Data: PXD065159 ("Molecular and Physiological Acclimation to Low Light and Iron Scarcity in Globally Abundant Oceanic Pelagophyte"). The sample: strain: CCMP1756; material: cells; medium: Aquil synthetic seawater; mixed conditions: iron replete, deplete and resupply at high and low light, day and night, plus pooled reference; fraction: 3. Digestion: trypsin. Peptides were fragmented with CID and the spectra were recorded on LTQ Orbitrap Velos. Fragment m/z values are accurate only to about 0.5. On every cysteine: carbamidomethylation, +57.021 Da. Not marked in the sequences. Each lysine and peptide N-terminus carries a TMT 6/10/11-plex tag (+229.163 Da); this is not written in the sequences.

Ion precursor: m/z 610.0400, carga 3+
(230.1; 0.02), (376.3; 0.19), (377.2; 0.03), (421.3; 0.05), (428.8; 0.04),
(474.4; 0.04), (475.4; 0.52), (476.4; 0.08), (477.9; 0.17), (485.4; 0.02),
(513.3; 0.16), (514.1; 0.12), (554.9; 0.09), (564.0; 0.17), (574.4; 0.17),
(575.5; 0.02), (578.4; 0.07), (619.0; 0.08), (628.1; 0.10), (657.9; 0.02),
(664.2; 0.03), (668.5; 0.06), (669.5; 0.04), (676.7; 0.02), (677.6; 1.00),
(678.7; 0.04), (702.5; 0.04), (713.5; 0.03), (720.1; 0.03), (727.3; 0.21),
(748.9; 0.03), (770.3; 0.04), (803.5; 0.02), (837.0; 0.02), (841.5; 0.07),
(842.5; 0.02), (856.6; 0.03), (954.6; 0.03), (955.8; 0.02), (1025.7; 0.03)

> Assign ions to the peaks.
y1 376.3
y1 M+1 377.2
y6-H2O^2 428.8
y2 475.4
y2 M+1 476.4
b6^2 477.9
b7^2 513.3
b8-H2O^2 554.9
b8^2 564.0
y3 574.4
y3 M+1 575.5
b9-H2O^2 619.0
b9^2 628.1
b10-H2O^2 668.5
b10^2 677.6
y4 702.5
b4 713.5
b11^2 or y11-H2O^2 727.3
y5 803.5
b5 841.5
b5 M+1 842.5
y6-H2O 856.6
b6 954.6
b6 M+1 955.8
b7 1025.7

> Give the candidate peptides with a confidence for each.
#1 QQQVQLATQVVK: secure, 99%